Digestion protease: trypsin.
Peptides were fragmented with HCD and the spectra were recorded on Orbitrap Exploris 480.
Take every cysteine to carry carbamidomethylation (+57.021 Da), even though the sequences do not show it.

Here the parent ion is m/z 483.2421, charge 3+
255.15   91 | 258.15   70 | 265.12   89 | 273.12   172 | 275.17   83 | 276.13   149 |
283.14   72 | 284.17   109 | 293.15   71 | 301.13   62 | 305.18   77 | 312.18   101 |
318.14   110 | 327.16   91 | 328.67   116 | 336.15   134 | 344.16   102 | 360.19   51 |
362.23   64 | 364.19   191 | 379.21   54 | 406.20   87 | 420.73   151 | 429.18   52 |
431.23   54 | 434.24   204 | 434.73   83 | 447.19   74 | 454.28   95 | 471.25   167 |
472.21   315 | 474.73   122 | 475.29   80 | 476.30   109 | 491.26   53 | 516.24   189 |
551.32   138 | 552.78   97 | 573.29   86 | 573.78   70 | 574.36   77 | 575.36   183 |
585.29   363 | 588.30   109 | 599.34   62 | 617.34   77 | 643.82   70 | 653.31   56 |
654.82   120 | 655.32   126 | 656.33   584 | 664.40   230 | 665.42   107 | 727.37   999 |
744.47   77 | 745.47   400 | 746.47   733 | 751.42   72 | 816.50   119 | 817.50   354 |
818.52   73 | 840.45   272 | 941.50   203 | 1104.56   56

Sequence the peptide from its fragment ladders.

The precursor is at m/z 483.2421, its charge is 3+, and its neutral mass is 1446.704 Da.

y series, C-terminal residue first, counted from water plus a proton (19.018):
y2 312.18: +293.16 = maybe H + R; order not shown
y3 472.21: +160.03 = C(+57.02)
y4 585.29: +113.08 = L/I
y5 656.33: +71.04 = A
y6 727.37: +71.04 = A
y7 840.45: +113.08 = L/I
y8 941.50: +101.05 = T
y9 1104.56: +163.06 = Y
From: last y ion; to: whole peptide (MH+); difference: 343.15 = a gap, left open

b series | from N-terminus | start H+ (1.007):
b 273.12: +272.11 = a gap, left open
b 344.16: +71.04 = A

These steps get as far as {272.11}AYTLAALC{293.16}, leaving the gaps open. Read L as L or I.

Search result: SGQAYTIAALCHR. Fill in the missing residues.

272.11 Da is SGQ, whose residues add up to 272.112.
293.16 Da is HR, whose residues add up to 293.160.
Calculated mass 1446.704 Da; observed 1446.704 Da.

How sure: secure, 99%
Assigned peaks: 727.37 y6; 656.33 y5; 585.29 y4; 472.21 y3; 840.45 y7; 941.50 y8; 364.19 y6(2+); 273.12 b3; 471.25 y8(2+); 420.73 y7(2+); 336.15 AYT internal; 328.67 y5(2+); 318.14 AYT-18 internal; 588.30 y10(2+); 344.16 b4; 312.18 y2; 552.78 y9(2+); 265.12 YT internal; 293.15 y4(2+); 643.82 y11-17(2+); 1104.56 y9